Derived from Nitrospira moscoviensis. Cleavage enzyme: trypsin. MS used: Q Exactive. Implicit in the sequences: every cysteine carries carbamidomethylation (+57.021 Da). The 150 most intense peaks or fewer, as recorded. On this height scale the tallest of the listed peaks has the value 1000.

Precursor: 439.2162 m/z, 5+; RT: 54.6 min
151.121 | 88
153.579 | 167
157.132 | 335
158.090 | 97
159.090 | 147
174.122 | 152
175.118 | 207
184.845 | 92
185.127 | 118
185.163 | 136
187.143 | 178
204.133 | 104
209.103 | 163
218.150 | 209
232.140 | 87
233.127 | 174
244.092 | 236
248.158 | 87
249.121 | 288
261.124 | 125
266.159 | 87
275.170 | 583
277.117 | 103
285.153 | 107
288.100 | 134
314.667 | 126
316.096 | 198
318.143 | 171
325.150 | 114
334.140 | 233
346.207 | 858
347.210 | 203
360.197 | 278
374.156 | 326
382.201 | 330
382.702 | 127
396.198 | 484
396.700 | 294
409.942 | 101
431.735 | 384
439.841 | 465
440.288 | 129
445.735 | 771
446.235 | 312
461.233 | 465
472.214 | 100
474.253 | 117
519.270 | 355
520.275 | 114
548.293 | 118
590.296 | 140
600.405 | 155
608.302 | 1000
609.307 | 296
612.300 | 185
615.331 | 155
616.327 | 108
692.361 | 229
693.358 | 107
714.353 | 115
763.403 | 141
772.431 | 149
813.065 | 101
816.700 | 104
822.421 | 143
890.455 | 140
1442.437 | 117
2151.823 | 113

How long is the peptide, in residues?
It has 20 residues.

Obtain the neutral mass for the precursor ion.
2191.045 Da, obtained as 5 × (m/z − 1.00728).

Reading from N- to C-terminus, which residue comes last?
Lysine, K.

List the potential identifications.
KHHAPYGVFEGM[Oxidation]TIFDAGAK, 99%

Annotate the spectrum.
internal HA	209.103
y2	218.150
internal PY-28	233.127
internal DAG	244.092
internal FE-28	249.121
internal PY	261.124
b2	266.159
y3	275.170
internal FE	277.117
internal PYG	318.143
internal FEG	334.140
y4	346.207
y4 isotope	347.210
b7^2	396.198
b7^2 isotope	396.700
b8^2	445.735
b8^2 isotope	446.235
y5	461.233
b4	474.253
b9^2	519.270
y6-18	590.296
y6	608.302
y6 isotope	609.307
b11^2	612.300
y8	822.421
b8	890.455

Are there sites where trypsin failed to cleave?
The missed-cleavage count is 1, with no cut after K1.

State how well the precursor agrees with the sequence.
Against the calculated m/z of 439.2177, the error is -3.4 ppm.